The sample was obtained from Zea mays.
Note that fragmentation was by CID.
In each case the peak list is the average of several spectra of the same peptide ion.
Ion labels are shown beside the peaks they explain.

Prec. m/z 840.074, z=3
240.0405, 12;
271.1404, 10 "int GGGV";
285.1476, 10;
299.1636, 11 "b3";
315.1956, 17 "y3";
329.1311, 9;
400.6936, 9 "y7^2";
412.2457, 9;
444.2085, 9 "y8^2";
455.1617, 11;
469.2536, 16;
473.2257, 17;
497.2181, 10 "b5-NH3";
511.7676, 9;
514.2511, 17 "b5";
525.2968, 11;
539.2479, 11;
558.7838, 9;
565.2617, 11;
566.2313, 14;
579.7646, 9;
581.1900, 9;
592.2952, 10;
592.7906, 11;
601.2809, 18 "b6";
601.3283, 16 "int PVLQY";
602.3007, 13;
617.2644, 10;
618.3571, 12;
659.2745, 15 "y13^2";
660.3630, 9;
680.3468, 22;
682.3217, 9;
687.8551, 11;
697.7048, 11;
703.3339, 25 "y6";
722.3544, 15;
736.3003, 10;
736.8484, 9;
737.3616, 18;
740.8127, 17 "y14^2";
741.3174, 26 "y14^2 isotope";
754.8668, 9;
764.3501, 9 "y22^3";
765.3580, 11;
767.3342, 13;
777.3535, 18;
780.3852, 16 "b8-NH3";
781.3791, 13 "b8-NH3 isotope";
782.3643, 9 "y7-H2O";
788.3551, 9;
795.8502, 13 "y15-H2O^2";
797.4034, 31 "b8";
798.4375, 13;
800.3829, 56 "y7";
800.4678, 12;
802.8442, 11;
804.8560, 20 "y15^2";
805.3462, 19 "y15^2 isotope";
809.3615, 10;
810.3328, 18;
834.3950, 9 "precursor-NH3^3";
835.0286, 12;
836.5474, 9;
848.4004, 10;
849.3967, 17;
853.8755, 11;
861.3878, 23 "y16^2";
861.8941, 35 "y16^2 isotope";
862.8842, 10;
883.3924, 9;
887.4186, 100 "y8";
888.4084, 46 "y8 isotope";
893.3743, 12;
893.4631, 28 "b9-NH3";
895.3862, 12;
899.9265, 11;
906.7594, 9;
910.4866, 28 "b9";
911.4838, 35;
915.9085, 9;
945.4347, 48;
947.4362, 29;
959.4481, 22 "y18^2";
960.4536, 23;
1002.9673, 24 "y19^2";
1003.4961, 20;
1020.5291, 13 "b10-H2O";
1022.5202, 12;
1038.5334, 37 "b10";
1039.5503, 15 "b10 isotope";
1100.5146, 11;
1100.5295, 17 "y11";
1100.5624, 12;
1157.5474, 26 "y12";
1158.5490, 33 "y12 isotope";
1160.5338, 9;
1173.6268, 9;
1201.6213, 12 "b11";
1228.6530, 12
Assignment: INATNSPVLQYC(cam)GGGVSPEMQAPK
Estimated confidence: 99%
Alternative assignments: nothing close
Chemical formula: C107H172N30O36S2
Stretches of unproven order: I1-N2, T4-N5, P7-V8, G14-V16, E19-Q21, A22-K24